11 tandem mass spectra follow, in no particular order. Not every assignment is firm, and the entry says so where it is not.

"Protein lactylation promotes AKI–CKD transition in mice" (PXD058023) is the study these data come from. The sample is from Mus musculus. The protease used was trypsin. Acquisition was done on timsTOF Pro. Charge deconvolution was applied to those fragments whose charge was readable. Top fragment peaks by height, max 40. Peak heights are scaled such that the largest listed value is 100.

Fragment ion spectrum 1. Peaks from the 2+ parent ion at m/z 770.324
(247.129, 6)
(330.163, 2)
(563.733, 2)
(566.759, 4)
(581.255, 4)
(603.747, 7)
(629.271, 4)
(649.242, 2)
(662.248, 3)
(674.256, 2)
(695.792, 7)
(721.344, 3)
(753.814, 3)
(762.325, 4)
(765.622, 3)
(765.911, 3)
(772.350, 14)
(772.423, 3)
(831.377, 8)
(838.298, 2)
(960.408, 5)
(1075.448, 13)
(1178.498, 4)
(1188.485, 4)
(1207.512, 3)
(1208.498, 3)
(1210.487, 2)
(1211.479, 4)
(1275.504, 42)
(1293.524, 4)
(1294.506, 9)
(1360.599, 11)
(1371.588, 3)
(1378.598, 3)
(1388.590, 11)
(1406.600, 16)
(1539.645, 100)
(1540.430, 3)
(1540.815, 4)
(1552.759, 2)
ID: DK[+86.0368]KDEEEDMSLD
Est. probability: 0.85
Peak identities:
mz,ion
247.13,y2
838.30,y7
1210.49,y10
330.16,b2
831.38,b6
960.41,b7
1075.45,b8
603.75,b9(2+)
1293.52,b10
1406.60,b11
1188.49,b9-18
1275.50,b10-18
1388.59,b11-18
1378.60,a11
1539.65,precursor

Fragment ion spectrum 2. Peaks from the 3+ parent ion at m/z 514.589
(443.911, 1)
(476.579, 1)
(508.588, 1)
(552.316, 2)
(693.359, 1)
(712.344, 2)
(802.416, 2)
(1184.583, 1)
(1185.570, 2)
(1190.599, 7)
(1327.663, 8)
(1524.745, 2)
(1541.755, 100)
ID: DVHLIDHC[+57.0215]K[+86.0368]YR
Est. probability: 0.85
Peak identities:
mz,ion
552.32,y3
712.34,y4
1190.60,y8
1327.66,y9
693.36,b6
508.59,precursor-18(3+)
1541.76,precursor

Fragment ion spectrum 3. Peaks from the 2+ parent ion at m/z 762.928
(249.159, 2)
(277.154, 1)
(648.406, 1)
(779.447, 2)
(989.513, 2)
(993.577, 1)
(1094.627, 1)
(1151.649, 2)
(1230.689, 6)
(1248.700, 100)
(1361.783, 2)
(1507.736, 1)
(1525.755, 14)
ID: YIPGTK[+86.0368]MIFAGIK
Est. probability: 0.90
Peak identities:
mz,ion
648.41,y6
779.45,y7
993.58,y8
1094.63,y9
1151.65,y10
1248.70,y11
1361.78,y12
277.15,b2
1230.69,y11-18
249.16,a2

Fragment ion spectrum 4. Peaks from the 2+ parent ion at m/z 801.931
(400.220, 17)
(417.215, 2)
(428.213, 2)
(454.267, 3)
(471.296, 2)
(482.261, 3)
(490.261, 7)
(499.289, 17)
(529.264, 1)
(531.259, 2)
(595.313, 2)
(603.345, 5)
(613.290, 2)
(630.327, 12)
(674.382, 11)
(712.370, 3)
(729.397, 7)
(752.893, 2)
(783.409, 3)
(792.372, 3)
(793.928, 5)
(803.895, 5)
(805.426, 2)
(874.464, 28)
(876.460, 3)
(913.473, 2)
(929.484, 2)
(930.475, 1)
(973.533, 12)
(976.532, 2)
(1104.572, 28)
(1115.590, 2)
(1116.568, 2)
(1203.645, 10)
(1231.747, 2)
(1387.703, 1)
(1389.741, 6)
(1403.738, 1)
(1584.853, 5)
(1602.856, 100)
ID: VNK[+58.0055]VMVAEALDISR
Est. probability: 0.75
Peak identities:
mz,ion
490.26,y4
603.35,y5
674.38,y6
874.46,y8
973.53,y9
1104.57,y10
1203.65,y11
1389.74,y12
400.22,b3
499.29,b4
630.33,b5
729.40,b6
929.48,b8
482.26,b4-17
712.37,b6-17
783.41,b7-17
471.30,a4
1602.86,precursor
417.22,K[+58.0055]VM internal
531.26,NK[+58.0055]VM internal

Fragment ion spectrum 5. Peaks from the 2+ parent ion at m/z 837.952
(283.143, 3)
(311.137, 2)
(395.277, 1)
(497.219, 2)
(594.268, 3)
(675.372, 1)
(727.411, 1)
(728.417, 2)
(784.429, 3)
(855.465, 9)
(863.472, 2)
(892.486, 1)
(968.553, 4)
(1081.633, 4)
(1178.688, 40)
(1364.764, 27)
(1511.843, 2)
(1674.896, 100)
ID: YFWPLLAGHQK[+86.0368]TK
Est. probability: 0.90
Peak identities:
mz,ion
727.41,y5
784.43,y6
855.47,y7
968.55,y8
1081.63,y9
1178.69,y10
1364.76,y11
1511.84,y12
311.14,b2
497.22,b3
594.27,b4
283.14,a2
1674.90,precursor

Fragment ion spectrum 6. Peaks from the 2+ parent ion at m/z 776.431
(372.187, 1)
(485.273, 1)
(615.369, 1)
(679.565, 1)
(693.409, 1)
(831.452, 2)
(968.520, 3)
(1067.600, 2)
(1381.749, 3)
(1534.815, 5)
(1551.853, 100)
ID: GLNSLVHK[+86.0368]AEIER
Est. probability: 0.30
Peak identities:
mz,ion
831.45,y6
968.52,y7
1067.60,y8
1381.75,y11
372.19,b4
485.27,b5
1551.85,precursor

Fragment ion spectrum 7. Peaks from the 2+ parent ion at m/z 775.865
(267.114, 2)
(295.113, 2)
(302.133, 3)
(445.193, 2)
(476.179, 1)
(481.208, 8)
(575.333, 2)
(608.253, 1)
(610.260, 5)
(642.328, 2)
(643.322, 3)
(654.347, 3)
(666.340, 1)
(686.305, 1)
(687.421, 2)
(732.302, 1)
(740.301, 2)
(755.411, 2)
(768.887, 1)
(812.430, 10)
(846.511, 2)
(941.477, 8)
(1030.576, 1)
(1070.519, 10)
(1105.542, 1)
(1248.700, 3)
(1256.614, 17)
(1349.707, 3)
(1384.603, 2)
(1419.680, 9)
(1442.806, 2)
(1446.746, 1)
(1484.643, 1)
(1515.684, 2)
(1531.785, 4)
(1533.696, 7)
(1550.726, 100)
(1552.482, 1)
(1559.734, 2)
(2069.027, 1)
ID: MYK[+58.0055]EEGLNAFYK
Est. probability: 0.75
Peak identities:
mz,ion
642.33,y5
755.41,y6
812.43,y7
941.48,y8
1070.52,y9
1256.61,y10
1419.68,y11
295.11,b2
481.21,b3
610.26,b4
267.11,a2
1550.73,precursor
445.19,K[+58.0055]EE internal

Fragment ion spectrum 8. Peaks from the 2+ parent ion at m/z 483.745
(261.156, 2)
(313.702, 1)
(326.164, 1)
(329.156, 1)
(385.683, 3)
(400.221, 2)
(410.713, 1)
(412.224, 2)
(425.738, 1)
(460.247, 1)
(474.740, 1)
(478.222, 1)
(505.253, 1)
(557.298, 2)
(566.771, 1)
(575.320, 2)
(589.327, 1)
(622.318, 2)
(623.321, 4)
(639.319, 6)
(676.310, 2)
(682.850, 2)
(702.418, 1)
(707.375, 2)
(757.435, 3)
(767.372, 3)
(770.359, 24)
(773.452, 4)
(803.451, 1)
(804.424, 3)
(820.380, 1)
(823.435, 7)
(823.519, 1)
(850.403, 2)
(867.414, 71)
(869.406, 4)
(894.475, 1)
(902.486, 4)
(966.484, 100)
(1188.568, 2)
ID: VPMM[+15.9949]K[+86.0368]MK
Est. probability: 0.40
Alternative assignments: VPMMK[+86.0368]M[+15.9949]K, 0.30; VPMM[+15.9949]KMK[+86.0368], 0.10
Peak identities, taking the likeliest candidate:
mz,ion
639.32,y4
770.36,y5
385.68,y5(2+)
867.41,y6
820.38,b6
575.32,y4-64
474.74,precursor-18(2+)
966.48,precursor

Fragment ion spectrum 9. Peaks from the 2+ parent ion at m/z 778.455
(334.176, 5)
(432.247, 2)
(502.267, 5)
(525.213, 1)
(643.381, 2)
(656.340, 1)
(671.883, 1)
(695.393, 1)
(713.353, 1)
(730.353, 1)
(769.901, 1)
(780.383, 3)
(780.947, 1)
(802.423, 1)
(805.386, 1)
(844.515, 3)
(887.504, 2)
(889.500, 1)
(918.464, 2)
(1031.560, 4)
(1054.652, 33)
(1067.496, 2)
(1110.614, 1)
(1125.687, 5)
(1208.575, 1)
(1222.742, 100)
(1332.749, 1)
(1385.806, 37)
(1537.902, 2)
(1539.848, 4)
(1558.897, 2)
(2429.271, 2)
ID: GLYPAPLK[+58.0055]IIDAVK
Est. probability: 0.40
Peak identities:
mz,ion
432.25,y4
844.52,y7
1054.65,y9
1125.69,y10
1222.74,y11
1385.81,y12
334.18,b3
502.27,b5

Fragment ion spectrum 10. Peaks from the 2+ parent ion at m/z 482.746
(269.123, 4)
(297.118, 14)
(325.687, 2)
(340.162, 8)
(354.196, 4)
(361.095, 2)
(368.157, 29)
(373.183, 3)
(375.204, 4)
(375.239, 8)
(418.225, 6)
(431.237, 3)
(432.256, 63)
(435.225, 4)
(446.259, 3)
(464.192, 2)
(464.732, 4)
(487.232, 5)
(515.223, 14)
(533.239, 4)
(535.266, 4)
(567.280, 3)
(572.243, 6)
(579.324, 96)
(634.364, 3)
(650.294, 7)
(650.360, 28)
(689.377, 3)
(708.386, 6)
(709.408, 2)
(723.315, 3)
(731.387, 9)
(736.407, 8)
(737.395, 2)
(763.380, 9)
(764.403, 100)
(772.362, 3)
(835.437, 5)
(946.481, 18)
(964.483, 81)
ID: EAGGAFGK[+72.0211]R
Est. probability: 0.75
Peak identities:
mz,ion
375.24,y2
432.26,y3
579.32,y4
650.36,y5
325.69,y5(2+)
354.20,y6(2+)
764.40,y7
835.44,y8
418.23,y8(2+)
533.24,b6
297.12,b4-18
368.16,b5-18
515.22,b6-18
572.24,b7-18
772.36,b8-18
964.48,precursor

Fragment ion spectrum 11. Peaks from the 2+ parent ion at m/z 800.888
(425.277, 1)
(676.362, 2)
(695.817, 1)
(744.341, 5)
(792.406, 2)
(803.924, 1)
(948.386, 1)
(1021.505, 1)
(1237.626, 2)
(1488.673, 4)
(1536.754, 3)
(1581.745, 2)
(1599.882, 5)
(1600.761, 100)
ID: IPK[+86.0368]VEM[+15.9949]SDMSFSK
Est. probability: 0.20
Alternative assignments: IPK[+86.0368]VEMSDM[+15.9949]SFSK, 0.15
Peak identities, taking the likeliest candidate:
mz,ion
948.39,y8
695.82,y11(2+)
744.34,y12(2+)
425.28,b3
1600.76,precursor